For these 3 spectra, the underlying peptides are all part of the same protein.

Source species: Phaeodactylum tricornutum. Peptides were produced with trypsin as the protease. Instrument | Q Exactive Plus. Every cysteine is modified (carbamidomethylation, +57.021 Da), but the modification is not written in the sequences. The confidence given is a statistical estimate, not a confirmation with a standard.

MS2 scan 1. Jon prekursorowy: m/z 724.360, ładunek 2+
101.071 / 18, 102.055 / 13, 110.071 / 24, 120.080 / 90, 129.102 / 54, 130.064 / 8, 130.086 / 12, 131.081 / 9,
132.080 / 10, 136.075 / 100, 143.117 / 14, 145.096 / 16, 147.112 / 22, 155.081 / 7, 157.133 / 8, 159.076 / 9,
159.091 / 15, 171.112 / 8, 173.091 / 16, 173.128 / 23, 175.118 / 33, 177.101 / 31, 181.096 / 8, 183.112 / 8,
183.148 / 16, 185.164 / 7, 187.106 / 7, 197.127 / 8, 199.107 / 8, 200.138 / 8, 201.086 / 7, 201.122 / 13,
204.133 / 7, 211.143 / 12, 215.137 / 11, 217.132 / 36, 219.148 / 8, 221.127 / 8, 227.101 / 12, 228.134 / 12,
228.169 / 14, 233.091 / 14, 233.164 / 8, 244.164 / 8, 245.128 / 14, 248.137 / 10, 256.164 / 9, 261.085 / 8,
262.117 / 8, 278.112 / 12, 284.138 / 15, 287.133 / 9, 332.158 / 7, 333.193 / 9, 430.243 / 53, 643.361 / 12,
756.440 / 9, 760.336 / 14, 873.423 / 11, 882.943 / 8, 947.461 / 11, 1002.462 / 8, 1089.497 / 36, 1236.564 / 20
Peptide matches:
1) YNGDELLNVPWK, 90%
Ion assignments: 136.075 (imm(Y)), 129.102 (y1-H2O), 430.243 (y3), 147.112 (y1), 159.091 (imm(W)), 102.055 (imm(E)), 643.361 (y5), 130.086 (y1-NH3), 278.112 (b2), 756.440 (y6), 333.193 (y2), 261.085 (b2-NH3)

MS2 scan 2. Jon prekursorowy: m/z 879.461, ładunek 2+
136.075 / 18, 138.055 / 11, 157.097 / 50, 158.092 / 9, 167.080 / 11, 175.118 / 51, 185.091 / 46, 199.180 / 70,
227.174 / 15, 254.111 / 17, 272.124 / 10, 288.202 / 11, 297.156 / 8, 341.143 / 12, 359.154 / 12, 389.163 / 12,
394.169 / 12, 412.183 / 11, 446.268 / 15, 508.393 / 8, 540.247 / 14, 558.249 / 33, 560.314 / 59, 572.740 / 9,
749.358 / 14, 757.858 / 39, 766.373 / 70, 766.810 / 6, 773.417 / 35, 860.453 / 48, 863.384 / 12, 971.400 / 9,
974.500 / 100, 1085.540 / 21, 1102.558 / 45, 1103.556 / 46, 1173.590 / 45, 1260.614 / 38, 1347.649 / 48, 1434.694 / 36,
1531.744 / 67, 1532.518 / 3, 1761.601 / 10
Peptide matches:
1) LIPSSSAQNSNVNGTLR, 99%
Ion assignments: 974.500 (y9), 199.180 (a2), 766.373 (y15^2), 1531.744 (y15), 560.314 (y5), 175.118 (y1), 157.097 (int(PS-CO)), 1347.649 (y13), 860.453 (y8), 185.091 (int(PS)), 1103.556 (y10 isotope), 1173.590 (y11), 1102.558 (y10), 757.858 (y15-NH3^2), 1260.614 (y12), 1434.694 (y14), 773.417 (y7), 558.249 (int(PSSSAQ)), 1085.540 (y10-NH3), 254.111 (int(PSS-H2O)), 446.268 (y4), 227.174 (b2), 359.154 (int(PSSS)), 167.080 (int(PS-H2O)), 288.202 (y2), 272.124 (int(PSS)), 158.092 (y1-NH3)

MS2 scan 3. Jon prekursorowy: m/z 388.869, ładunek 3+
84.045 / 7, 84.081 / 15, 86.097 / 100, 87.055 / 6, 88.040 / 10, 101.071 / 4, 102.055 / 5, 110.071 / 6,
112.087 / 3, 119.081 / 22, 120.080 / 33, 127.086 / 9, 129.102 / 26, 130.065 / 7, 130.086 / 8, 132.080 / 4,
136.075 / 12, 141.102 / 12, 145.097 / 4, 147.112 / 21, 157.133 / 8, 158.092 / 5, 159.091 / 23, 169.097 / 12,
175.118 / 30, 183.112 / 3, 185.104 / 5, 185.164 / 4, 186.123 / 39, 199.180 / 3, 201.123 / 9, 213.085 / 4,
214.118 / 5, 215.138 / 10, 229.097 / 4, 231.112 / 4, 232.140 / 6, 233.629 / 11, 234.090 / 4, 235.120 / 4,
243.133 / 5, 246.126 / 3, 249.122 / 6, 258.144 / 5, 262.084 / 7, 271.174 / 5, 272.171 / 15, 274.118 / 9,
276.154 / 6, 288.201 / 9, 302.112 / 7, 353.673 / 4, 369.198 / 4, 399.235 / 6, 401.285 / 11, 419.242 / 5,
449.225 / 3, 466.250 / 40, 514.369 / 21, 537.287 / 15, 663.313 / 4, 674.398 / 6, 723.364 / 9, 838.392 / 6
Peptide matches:
1) NVIDWAPHGR, 99%
Ion assignments: 86.097 (imm(L/I)), 466.250 (y4), 186.123 (a2), 175.118 (y1), 159.091 (imm(W)), 537.287 (y5), 169.097 (int(AP)), 141.102 (int(AP-CO)), 233.629 (y4^2), 88.040 (imm(D)), 274.118 (int(DW-CO)), 723.364 (y6), 302.112 (int(DW)), 110.071 (imm(H)), 838.392 (y7), 87.055 (a1), 232.140 (y2), 185.104 (y3^2), 214.118 (b2), 158.092 (y1-NH3), 369.198 (y3), 353.673 (y6-NH3^2), 235.120 (int(PH)), 449.225 (y4-NH3), 112.087 (imm(R-NH3))

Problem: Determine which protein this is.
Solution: Translation initiation factor beta propellor-like domain-containing protein (PHATRDRAFT_48306, B7G6P3).

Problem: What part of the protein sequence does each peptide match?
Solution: NVIDWAPHGR (374-383), LIPSSSAQNSNVNGTLR (407-423), YNGDELLNVPWK (459-470).

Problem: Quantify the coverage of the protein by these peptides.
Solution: Sequence coverage: 39/704 residues, 6%.